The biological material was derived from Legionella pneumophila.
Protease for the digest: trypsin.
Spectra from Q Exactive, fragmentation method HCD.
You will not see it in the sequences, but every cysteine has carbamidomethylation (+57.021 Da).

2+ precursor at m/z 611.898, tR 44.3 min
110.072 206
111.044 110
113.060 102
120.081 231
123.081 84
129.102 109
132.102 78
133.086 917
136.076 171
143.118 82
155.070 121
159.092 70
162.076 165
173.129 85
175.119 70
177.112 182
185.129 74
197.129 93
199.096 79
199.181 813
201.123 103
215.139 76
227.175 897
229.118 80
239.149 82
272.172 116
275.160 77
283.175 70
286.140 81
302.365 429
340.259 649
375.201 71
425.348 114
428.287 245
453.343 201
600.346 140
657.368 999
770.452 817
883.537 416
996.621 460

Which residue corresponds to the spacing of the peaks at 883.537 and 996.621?
The distance between the peaks is 113.084, which fits the residue mass of leucine or isoleucine (L/I), 113.084.

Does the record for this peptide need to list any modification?
None.

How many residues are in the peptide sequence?
It contains 11 residues.

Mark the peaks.
175.119 y1+ +R; 272.172 y2+ +P; 600.346 y5+ +SQL; 657.368 y6+ +G; 770.452 y7+ +I; 883.537 y8+ +L; 996.621 y9+ +L; 227.175 b2+ +LI; 340.259 b3+ +L; 453.343 b4+ +L; 199.181 a2+; 425.348 a4+

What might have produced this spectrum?
LILLIGSQLPR [0.99]

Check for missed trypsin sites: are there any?
None present.